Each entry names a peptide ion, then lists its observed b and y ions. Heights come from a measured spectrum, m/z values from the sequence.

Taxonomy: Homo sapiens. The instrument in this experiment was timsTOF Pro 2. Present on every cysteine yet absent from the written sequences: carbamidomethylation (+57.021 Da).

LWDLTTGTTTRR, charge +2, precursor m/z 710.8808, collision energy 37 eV
1121.591 (98) = y(10),
1006.564 (225) = y(9),
792.432 (382) = y(7),
691.385 (98) = y(6),
629.329 (667) = b(5),
528.282 (225) = b(4),
432.268 (216) = y(3),
415.198 (1000) = b(3),
300.171 (402) = b(2)

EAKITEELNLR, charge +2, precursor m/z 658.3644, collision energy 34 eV
874.463 (417) = y(7),
773.415 (500) = y(6),
515.330 (1000) = y(4),
442.266 (208) = b(4),
329.182 (958) = b(3)

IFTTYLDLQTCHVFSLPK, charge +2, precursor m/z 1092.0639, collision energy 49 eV
1592.778 (364) = b(13),
1557.809 (121) = y(13),
1493.709 (384) = b(12),
1444.725 (242) = y(12),
1329.698 (212) = y(11),
1216.614 (252) = y(10),
1088.556 (364) = y(9),
987.508 (263) = y(8),
967.513 (333) = b(8),
854.429 (252) = b(7),
827.477 (111) = y(7),
739.403 (354) = b(6),
690.419 (344) = y(6),
626.318 (283) = b(5),
591.350 (232) = y(5),
444.282 (252) = y(4),
362.207 (222) = b(3),
357.250 (212) = y(3),
244.166 (1000) = y(2)

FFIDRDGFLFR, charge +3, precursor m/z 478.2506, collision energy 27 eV
754.388 (214) = y(6),
643.338 (908) = y(10)^2,
639.361 (112) = y(5),
582.340 (122) = y(4),
569.804 (714) = y(9)^2,
513.262 (918) = y(8)^2,
455.748 (1000) = y(7)^2,
435.271 (582) = y(3),
295.144 (102) = b(2)

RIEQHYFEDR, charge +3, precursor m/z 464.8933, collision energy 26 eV
1123.480 (216) = y(8),
827.416 (148) = b(6),
729.320 (401) = y(5),
664.353 (241) = b(5),
618.786 (74) = y(9)^2,
566.257 (562) = y(4),
552.267 (389) = b(8)^2,
527.294 (1000) = b(4),
419.188 (68) = y(3),
399.235 (383) = b(3),
332.680 (358) = b(5)^2,
290.146 (130) = y(2),
270.192 (228) = b(2)

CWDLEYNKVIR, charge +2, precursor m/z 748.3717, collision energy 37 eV
1208.541 (464) = b(9),
1149.626 (1000) = y(9),
1034.599 (411) = y(8),
921.515 (857) = y(7),
792.473 (375) = y(6),
704.271 (1000) = b(5),
629.409 (411) = y(5),
462.144 (786) = b(3),
387.271 (196) = y(3),
347.117 (428) = b(2),
288.203 (929) = y(2)

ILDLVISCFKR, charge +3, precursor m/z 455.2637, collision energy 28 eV
1022.582 (176) = y(8),
909.497 (541) = y(7),
810.429 (635) = y(6),
697.345 (676) = y(5),
610.313 (608) = y(4),
450.282 (567) = y(3),
342.202 (1000) = b(3)

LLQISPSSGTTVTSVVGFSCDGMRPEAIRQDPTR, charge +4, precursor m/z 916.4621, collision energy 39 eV
1340.152 (161) = y(24)^2,
1338.724 (177) = y(11),
1289.636 (258) = b(25)^2,
1289.629 (81) = y(23)^2,
1241.109 (81) = b(24)^2,
1240.094 (105) = y(22)^2,
1189.571 (177) = y(21)^2,
1096.520 (355) = y(19)^2,
984.536 (218) = b(10),
944.941 (419) = y(16)^2,
826.467 (81) = b(8),
739.435 (81) = b(7),
555.350 (452) = b(5),
488.246 (81) = y(4),
478.767 (355) = y(8)^2,
468.318 (355) = b(4),
373.219 (403) = y(3),
355.234 (1000) = b(3),
227.175 (89) = b(2)

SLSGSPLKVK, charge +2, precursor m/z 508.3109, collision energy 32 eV
815.499 (920) = y(8),
770.441 (239) = b(8),
728.466 (284) = y(7),
671.445 (409) = y(6),
642.346 (455) = b(7),
584.413 (659) = y(5),
487.360 (1000) = y(4),
374.276 (398) = y(3),
288.155 (568) = b(3),
246.181 (125) = y(2),
201.123 (636) = b(2)

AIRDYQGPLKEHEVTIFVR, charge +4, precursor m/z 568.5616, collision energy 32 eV
1271.674 (329) = b(11),
1129.600 (134) = y(9),
1014.537 (573) = b(9),
1000.557 (122) = y(8),
863.499 (549) = y(7),
818.926 (366) = b(14)^2,
804.400 (134) = b(7),
769.392 (829) = b(13)^2,
747.378 (476) = b(6),
734.456 (439) = y(6),
734.420 (122) = y(12)^2,
704.870 (390) = b(12)^2,
636.341 (134) = b(11)^2,
635.388 (537) = y(5),
629.351 (646) = y(10)^2,
619.320 (268) = b(5),
565.304 (1000) = y(9)^2,
534.340 (378) = y(4),
456.257 (512) = b(4),
421.256 (634) = y(3),
341.230 (683) = b(3),
274.187 (512) = y(2)

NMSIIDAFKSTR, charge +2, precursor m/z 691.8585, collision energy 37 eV
1268.667 (84) = y(11),
1137.626 (1000) = y(10),
1050.594 (185) = y(9),
937.510 (529) = y(8),
824.426 (386) = y(7),
745.355 (177) = b(7),
709.399 (504) = y(6),
674.318 (101) = b(6),
638.362 (428) = y(5),
559.291 (101) = b(5),
491.294 (403) = y(4),
446.207 (84) = b(4),
363.199 (588) = y(3),
333.123 (588) = b(3),
276.167 (302) = y(2),
246.091 (353) = b(2)

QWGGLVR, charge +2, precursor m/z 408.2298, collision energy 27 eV
687.394 (137) = y(6),
641.341 (247) = b(6),
501.314 (1000) = y(5),
444.293 (316) = y(4),
387.271 (405) = y(3),
274.187 (221) = y(2)

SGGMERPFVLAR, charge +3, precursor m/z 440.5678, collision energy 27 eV
702.430 (500) = y(6),
618.266 (453) = b(6),
616.832 (966) = y(11)^2,
605.377 (344) = y(5),
588.321 (507) = y(10)^2,
559.811 (554) = y(9)^2,
494.290 (1000) = y(8)^2,
458.309 (493) = y(4),
429.769 (189) = y(7)^2,
359.240 (297) = y(3),
351.719 (473) = y(6)^2,
246.156 (385) = y(2)

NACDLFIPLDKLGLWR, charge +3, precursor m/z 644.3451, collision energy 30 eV
1210.731 (340) = y(10),
1097.647 (229) = y(9),
887.510 (359) = y(7),
873.474 (327) = y(14)^2,
772.483 (65) = y(6),
735.945 (523) = y(12)^2,
679.403 (680) = y(11)^2,
644.388 (65) = y(5),
644.324 (144) = b(11)^2,
605.869 (281) = y(10)^2,
574.229 (137) = b(5),
549.327 (1000) = y(9)^2,
531.304 (281) = y(4),
474.282 (320) = y(3),
461.145 (72) = b(4)